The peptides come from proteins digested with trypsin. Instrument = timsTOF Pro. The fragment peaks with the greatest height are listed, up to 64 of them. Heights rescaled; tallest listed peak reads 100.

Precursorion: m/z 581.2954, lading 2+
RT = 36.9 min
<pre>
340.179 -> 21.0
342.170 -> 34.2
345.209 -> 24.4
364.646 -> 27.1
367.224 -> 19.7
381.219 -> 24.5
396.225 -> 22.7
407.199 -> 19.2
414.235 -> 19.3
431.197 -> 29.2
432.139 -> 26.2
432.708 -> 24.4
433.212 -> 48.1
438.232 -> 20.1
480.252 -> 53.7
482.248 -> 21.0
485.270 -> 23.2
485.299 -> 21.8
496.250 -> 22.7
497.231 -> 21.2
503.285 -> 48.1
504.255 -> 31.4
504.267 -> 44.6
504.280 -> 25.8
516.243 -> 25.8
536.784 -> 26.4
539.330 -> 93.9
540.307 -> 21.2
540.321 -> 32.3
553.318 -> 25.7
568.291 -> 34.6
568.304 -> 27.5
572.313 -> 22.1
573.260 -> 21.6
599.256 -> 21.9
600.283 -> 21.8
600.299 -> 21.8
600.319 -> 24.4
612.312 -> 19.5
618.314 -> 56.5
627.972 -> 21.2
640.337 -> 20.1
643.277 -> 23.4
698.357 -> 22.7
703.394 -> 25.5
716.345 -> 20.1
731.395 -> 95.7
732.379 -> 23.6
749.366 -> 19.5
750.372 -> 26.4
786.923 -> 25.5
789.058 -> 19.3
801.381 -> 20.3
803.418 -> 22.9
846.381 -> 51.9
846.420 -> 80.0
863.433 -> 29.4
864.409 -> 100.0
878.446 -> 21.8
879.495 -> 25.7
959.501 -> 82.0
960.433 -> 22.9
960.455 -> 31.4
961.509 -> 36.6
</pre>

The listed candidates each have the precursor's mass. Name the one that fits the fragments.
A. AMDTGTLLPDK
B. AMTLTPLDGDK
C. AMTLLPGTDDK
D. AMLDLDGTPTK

It's D: AMLDLDGTPTK. Matches among the b and y ions: 2 for A, 2 for B, 2 for C and 8 for D.

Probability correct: 99%
Annotation: 345.209 -> y3, 503.285 -> y5, 618.314 -> y6, 731.395 -> y7, 846.420 -> y8, 959.501 -> y9, 480.252 -> y9++, 431.197 -> b4, 485.270 -> y5-H2O, 600.299 -> y6-H2O